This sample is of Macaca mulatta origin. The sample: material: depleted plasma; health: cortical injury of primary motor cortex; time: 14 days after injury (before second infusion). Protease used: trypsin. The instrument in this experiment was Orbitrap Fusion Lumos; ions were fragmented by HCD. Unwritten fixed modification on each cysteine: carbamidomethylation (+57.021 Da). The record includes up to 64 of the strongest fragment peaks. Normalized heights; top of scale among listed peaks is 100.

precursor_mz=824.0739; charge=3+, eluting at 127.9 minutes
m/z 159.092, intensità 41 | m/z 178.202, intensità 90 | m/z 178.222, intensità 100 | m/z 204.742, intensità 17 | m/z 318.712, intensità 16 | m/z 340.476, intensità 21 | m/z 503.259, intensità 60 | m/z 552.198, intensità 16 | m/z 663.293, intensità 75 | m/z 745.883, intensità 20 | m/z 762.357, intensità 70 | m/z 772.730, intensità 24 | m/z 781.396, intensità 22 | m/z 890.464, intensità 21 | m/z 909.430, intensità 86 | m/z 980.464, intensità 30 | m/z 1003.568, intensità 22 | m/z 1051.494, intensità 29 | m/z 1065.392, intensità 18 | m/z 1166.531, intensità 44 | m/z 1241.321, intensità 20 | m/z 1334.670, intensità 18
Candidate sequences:
1) EVGSPHGIILDSVDAAFVCPGSSR: good, 90%
Modifications: only the fixed ones
Calculated mass: 2469.1958 Da
Mass error: +1.6 ppm
Explained intensity: 56%
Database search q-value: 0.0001
Neutral mass: 2469.200 Da
Order not fixed by the main ion series: E1-I9, D11-V13, P20-R24
Fragment annotation: y5 = 503.259, y6 = 663.293, b15^2 = 745.883, y7 = 762.357, b16^2 = 781.396, b9 = 890.464, y8 = 909.430, y9 = 980.464, b10 = 1003.568, y10 = 1051.494, y11 = 1166.531